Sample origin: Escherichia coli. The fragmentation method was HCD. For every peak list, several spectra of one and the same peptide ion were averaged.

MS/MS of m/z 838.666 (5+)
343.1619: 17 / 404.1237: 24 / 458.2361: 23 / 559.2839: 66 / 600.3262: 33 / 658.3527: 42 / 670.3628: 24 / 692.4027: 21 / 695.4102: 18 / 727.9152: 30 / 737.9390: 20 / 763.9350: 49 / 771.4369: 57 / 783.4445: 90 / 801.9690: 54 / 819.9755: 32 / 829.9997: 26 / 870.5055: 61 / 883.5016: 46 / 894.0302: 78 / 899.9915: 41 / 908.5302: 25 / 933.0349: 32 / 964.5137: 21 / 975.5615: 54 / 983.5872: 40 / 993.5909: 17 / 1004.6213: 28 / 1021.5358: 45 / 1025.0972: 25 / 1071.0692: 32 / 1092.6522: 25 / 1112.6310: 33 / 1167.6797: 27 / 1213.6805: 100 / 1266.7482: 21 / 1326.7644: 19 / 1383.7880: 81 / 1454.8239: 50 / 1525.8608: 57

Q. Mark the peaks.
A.
- y4, 458.2361
- y5 +T, 559.2839
- y6 +V, 658.3527
- y7 +L, 771.4369
- y8 +V, 870.5055
- y9 +I, 983.5872
- y10 +E, 1112.6310
- y11 +T, 1213.6805
- y12 +I, 1326.7644
- y13 +G, 1383.7880
- y13^2, 692.4027
- y14 +A, 1454.8239
- y14^2, 727.9152
- y15 +A, 1525.8608
- y16^2 +I, 819.9755
- y17^2 +C(+57.02), 899.9915
- y17^3, 600.3262
- y18^2 +E, 964.5137
- y19^2 +N, 1021.5358
- y20^2 +V, 1071.0692
- b6, 670.3628
- b7 +L, 783.4445
- b9 +PL, 993.5909
- b10 +V, 1092.6522
- b15^2, 829.9997
- b16^2 +Q, 894.0302
- b17^2 +Y, 975.5615
- b18^2 +V, 1025.0972
- int. VNE, 343.1619
- int. NEC(+57.02), 404.1237

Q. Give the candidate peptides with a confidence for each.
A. AIPKEMLPLVDKPLIQYVVNEC(+57.02)IAAGITEIVLVTHSSK, probability 0.99

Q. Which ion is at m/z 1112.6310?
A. m/z 1112.6310 corresponds to y10, i.e. the last 10 residues (EIVLVTHSSK), charge 1+.

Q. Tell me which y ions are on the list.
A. y4, y5, y6, y7, y8, y9, y10, y11, y12, y13, y14, y15, y16, y17, y18, y19 and y20.

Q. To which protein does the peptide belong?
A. UTP--glucose-1-phosphate uridylyltransferase (galU, P0AEP3), residues 28 to 65.